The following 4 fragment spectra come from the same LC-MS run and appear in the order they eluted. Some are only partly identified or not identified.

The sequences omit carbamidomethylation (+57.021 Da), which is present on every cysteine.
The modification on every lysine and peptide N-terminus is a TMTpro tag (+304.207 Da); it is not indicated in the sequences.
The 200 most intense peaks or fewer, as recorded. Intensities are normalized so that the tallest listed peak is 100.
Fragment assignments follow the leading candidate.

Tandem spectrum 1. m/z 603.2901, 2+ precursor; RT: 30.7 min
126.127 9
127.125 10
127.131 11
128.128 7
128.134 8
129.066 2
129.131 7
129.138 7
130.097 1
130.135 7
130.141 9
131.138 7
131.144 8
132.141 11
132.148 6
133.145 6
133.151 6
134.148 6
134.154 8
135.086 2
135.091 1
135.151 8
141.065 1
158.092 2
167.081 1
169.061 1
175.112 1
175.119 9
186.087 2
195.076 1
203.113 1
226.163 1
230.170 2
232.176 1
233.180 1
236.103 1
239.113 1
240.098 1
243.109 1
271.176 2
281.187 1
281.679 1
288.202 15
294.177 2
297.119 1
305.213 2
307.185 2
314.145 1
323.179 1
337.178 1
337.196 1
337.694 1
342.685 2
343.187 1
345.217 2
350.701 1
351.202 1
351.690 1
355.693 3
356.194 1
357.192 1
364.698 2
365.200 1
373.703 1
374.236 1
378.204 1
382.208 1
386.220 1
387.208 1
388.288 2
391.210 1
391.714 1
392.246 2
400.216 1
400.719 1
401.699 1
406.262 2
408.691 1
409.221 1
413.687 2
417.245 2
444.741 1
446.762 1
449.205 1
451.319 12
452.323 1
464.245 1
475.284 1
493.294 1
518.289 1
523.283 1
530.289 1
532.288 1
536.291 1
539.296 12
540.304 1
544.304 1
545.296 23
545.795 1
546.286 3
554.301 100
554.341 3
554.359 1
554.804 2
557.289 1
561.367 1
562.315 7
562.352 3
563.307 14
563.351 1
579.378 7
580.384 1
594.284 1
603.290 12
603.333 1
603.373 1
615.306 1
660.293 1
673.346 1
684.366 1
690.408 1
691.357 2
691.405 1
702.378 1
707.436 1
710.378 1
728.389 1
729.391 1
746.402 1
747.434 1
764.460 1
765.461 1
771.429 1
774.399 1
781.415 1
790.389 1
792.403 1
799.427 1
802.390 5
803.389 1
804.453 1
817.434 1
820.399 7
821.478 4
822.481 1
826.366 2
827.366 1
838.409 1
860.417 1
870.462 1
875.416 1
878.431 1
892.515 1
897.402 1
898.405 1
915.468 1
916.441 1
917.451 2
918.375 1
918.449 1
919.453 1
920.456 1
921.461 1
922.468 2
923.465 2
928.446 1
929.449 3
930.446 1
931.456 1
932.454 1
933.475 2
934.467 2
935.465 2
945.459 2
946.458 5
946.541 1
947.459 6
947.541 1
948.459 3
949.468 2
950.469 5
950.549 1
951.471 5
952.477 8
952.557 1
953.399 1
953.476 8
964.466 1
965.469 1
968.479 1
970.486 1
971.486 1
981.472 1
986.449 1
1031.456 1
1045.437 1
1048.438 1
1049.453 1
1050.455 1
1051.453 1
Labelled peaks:
175.12 y(1) +R
288.20 y(2) +L
417.25 y(3) +E
546.29 y(4) +E
406.26 b(1) +T
660.29 b(3) +S(ph)S
918.38 b(5) +EE
1031.46 b(6) +L
158.09 y(1)-NH3
271.18 y(2)-NH3
400.22 y(3)-NH3
615.31 y(5)-H2O
475.28 b(2)-H3PO4
562.32 b(3)-H3PO4
691.36 b(4)-H3PO4
820.40 b(5)-H3PO4
933.48 b(6)-H3PO4
554.30 prec-H3PO4 2+
594.28 prec-H2O 2+
603.29 prec 2+
305.21 tag ion
126.13 reporter
127.13 reporter
127.13 reporter
128.13 reporter
128.13 reporter
129.13 reporter
129.14 reporter
130.14 reporter
130.14 reporter
131.14 reporter
131.14 reporter
132.14 reporter
132.15 reporter
133.15 reporter
133.15 reporter
134.15 reporter
134.15 reporter
135.15 reporter
554.80 prec-H3PO4 2+ M+1
First choice: TS(ph)SEELR, likely, 65%; TSS(ph)EELR, long shot, 30%
Observed mass: 1204.566 Da

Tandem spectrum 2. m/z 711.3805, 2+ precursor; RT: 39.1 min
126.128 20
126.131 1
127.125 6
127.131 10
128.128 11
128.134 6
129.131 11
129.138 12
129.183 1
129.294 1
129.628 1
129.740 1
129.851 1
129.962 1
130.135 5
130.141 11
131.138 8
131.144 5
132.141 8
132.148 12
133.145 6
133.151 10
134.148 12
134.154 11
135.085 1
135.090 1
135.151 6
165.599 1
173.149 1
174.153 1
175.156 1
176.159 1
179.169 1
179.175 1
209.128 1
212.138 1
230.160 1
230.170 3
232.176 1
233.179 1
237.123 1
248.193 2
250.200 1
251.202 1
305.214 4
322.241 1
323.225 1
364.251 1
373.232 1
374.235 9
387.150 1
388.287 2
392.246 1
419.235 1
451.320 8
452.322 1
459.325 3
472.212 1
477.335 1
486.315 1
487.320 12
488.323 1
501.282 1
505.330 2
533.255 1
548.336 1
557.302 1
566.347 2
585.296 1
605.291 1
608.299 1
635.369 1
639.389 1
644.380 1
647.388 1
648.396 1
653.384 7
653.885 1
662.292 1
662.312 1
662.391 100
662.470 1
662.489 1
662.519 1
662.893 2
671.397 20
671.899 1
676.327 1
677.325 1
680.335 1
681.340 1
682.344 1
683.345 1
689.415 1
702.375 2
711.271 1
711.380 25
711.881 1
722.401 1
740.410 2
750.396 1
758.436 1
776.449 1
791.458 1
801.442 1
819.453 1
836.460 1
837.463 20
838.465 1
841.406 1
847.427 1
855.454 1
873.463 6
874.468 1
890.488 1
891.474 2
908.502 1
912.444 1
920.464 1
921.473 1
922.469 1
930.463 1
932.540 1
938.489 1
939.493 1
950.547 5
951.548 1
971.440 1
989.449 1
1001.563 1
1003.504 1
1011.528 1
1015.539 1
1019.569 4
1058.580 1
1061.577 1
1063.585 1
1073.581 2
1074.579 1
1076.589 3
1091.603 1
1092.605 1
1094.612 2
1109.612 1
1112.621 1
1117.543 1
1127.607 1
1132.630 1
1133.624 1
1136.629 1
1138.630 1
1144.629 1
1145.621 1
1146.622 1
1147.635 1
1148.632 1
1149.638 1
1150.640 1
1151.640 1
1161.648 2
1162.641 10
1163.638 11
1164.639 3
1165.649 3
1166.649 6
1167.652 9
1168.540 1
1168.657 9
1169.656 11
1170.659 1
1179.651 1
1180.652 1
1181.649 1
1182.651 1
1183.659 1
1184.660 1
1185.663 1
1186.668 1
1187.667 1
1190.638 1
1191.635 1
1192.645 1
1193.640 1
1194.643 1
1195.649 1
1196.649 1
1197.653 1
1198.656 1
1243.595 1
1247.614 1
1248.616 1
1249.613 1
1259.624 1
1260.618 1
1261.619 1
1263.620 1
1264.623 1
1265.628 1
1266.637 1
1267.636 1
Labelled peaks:
451.32 y(1) +K
566.35 y(2) +D
653.38 y(3) +S
740.41 y(4) +S
837.46 y(5) +P
419.24 y(5) 2+
950.55 y(6) +L
472.21 b(1) +S(ph)
585.30 b(2) +L
971.44 b(6)
548.34 y(2)-H2O
635.37 y(3)-H2O
722.40 y(4)-H2O
819.45 y(5)-H2O
932.54 y(6)-H2O
487.32 b(2)-H3PO4
758.44 b(5)-H3PO4
873.46 b(6)-H3PO4
557.30 a(2)
662.39 prec-H3PO4 2+
702.38 prec-H2O 2+
711.38 prec 2+
387.15 int. PSSD
305.21 tag ion
126.13 reporter
126.13 reporter
127.13 reporter
127.13 reporter
128.13 reporter
128.13 reporter
129.13 reporter
129.14 reporter
130.14 reporter
130.14 reporter
131.14 reporter
131.14 reporter
132.14 reporter
132.15 reporter
133.15 reporter
133.15 reporter
134.15 reporter
134.15 reporter
135.15 reporter
452.32 y(1) M+1
488.32 b(2)-H3PO4 M+1
711.88 prec 2+ M+1
838.47 y(5) M+1
874.47 b(6)-H3PO4 M+1
951.55 y(6) M+1
First choice: S(ph)LPSSDK, near certain, 99%
Calculated monoisotopic mass: 1420.7460 Da | Cleavages seen: 6 of 6 | Observed mass: 1420.746 Da

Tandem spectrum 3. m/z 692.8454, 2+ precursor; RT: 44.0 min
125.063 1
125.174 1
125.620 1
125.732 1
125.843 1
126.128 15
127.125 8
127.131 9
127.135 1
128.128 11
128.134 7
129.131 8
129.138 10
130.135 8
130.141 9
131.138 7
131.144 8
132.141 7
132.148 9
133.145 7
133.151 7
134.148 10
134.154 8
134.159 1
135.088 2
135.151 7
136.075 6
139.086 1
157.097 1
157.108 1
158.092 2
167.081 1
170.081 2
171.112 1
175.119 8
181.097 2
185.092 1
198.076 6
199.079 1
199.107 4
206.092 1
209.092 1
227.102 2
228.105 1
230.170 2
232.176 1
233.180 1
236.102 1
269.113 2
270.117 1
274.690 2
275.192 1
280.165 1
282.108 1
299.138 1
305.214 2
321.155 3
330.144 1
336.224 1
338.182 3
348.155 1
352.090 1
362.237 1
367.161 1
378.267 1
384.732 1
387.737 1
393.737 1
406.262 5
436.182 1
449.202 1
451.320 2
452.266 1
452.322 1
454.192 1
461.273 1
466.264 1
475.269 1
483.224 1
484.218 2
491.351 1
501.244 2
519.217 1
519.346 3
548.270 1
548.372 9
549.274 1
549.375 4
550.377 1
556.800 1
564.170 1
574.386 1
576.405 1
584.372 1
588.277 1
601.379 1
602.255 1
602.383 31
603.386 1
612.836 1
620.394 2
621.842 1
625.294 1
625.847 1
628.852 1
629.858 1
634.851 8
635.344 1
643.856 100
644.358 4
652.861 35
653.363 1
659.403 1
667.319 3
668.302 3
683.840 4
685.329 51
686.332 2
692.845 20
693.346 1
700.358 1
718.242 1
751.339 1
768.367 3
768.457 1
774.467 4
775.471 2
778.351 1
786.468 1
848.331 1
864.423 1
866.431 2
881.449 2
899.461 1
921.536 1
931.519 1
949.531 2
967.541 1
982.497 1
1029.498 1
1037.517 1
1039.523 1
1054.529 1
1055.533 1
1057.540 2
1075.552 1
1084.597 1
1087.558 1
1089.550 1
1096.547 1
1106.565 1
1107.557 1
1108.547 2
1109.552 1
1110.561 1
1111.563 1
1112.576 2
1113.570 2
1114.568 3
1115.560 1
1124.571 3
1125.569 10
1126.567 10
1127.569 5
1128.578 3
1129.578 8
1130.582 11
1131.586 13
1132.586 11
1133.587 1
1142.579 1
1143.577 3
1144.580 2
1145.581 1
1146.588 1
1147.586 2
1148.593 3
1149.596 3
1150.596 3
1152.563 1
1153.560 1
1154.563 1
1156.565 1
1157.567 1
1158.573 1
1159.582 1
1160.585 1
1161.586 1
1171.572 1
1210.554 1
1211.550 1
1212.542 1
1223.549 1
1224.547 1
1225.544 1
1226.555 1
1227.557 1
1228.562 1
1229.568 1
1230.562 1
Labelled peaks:
175.12 y(1) +R
338.18 y(2) +Y
501.24 y(3) +Y
588.28 y(4) +S
685.33 y(5) +P
406.26 b(1) +T
519.35 b(2) +L
700.36 b(3) +T(ph)
157.11 y(1)-H2O
158.09 y(1)-NH3
321.16 y(2)-NH3
484.22 y(3)-NH3
667.32 y(5)-H2O
668.30 y(5)-NH3
768.37 y(6)-H3PO4
848.33 y(6)-H2O
881.45 y(7)-H3PO4
602.38 b(3)-H3PO4
786.47 b(5)-H3PO4
866.43 b(5)-H2O
949.53 b(6)-H3PO4
1029.50 b(6)-H2O
378.27 a(1)
491.35 a(2)
643.86 prec-H3PO4 2+
683.84 prec-H2O 2+
692.85 prec 2+
157.10 int. PS-CO
167.08 int. PS-H2O
185.09 int. PS
330.14 int. PSY-H2O
348.16 int. PSY
136.08 Y immonium
305.21 tag ion
126.13 reporter
127.13 reporter
127.13 reporter
127.14 reporter
128.13 reporter
128.13 reporter
129.13 reporter
129.14 reporter
130.14 reporter
130.14 reporter
131.14 reporter
131.14 reporter
132.14 reporter
132.15 reporter
133.15 reporter
133.15 reporter
134.15 reporter
134.15 reporter
134.16 reporter
135.15 reporter
603.39 b(3)-H3PO4 M+1
644.36 prec-H3PO4 2+ M+1
686.33 y(5) M+1
693.35 prec 2+ M+1
First choice: TLT(ph)PSYYR, near certain, 99%
Calculated monoisotopic mass: 1383.6760 Da | Cleavages seen: 7 of 7 | Observed mass: 1383.676 Da

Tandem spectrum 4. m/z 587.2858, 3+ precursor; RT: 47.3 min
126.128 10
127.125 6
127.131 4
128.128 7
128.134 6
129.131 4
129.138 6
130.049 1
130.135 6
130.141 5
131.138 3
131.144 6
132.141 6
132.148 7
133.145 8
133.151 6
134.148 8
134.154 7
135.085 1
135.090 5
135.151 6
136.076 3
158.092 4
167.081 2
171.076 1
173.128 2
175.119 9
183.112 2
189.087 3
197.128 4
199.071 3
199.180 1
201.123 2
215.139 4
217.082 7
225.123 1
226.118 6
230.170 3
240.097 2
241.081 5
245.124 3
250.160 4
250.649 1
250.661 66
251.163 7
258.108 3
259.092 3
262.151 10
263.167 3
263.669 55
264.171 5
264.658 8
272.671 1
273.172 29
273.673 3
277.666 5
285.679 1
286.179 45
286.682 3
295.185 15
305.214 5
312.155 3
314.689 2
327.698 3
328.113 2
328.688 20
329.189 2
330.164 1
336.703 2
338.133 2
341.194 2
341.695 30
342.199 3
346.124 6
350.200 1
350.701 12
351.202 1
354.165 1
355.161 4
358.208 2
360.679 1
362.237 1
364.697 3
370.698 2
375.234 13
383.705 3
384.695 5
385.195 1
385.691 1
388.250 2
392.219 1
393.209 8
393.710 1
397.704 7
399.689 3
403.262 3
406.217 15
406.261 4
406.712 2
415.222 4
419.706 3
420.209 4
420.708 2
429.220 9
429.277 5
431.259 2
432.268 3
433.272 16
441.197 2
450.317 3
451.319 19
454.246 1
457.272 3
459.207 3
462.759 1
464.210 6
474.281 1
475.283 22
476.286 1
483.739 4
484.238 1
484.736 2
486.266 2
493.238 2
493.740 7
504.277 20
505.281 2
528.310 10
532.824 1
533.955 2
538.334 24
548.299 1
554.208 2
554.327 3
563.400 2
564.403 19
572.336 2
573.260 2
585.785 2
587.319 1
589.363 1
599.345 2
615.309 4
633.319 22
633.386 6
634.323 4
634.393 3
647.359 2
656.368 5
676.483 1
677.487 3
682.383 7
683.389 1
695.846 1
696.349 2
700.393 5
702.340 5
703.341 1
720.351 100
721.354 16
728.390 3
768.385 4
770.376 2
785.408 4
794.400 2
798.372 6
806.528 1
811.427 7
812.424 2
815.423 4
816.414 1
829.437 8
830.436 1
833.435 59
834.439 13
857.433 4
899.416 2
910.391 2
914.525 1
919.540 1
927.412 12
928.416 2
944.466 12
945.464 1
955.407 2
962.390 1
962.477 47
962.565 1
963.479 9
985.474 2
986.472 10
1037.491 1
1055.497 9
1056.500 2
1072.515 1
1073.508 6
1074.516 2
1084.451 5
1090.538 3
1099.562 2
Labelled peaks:
175.12 y(1) +R
262.15 y(2) +S
375.23 y(3) +L
504.28 y(4) +E
633.32 y(5) +E
720.35 y(6) +S
360.68 y(6) 2+
833.44 y(7) +L
962.48 y(8) +E
1090.54 y(9) +Q
406.26 b(1) +T
573.26 b(2) +S(ph)
798.37 b(4) +PQ
927.41 b(5) +E
158.09 y(1)-NH3
245.12 y(2)-NH3
358.21 y(3)-NH3
486.27 y(4)-H2O
615.31 y(5)-H2O
702.34 y(6)-H2O
815.42 y(7)-H2O
816.41 y(7)-NH3
944.47 y(8)-H2O
1072.52 y(9)-H2O
1073.51 y(9)-NH3
475.28 b(2)-H3PO4
572.34 b(3)-H3PO4
700.39 b(4)-H3PO4
829.44 b(5)-H3PO4
910.39 b(5)-NH3
770.38 a(4)
899.42 a(5)
312.16 int. ELS-H2O
328.11 int. SEE-H2O
330.16 int. ELS
346.12 int. SEE
355.16 int. PQE
459.21 int. ELSE
305.21 tag ion
126.13 reporter
127.13 reporter
127.13 reporter
128.13 reporter
128.13 reporter
129.13 reporter
129.14 reporter
130.14 reporter
130.14 reporter
131.14 reporter
131.14 reporter
132.14 reporter
132.15 reporter
133.15 reporter
133.15 reporter
134.15 reporter
134.15 reporter
135.15 reporter
476.29 b(2)-H3PO4 M+1
505.28 y(4) M+1
634.32 y(5) M+1
703.34 y(6)-H2O M+1
721.35 y(6) M+1
830.44 b(5)-H3PO4 M+1
834.44 y(7) M+1
928.42 b(5) M+1
945.46 y(8)-H2O M+1
963.48 y(8) M+1
1074.52 y(9)-NH3 M+1
First choice: TS(ph)PQELSEELSR, near certain, 98%
Calculated monoisotopic mass: 1758.8362 Da | Cleavages seen: 11 of 11 | Observed mass: 1758.836 Da

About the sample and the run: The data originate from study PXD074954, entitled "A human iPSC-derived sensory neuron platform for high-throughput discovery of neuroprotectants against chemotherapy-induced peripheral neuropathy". The sample was prepared from Homo sapiens. The study builds a human iPSC-derived sensory neuron model of paclitaxel-induced axon degeneration and screens kinase inhibitors for neuroprotection, identifying STE20 kinases (MAP4K4, MINK1, TNIK) as targets. This dataset holds the 24 high-pH reversed-phase fractions of one TMTpro 18plex phosphoproteome multiplex, in which the compared conditions are mixed within each run. Sample conditions: run type: fraction series; extract: Fe-NTA phosphopeptide enrichment; fraction: 18. The digesting enzyme was trypsin. Fragmentation by HCD; spectra measured on Orbitrap Ascend.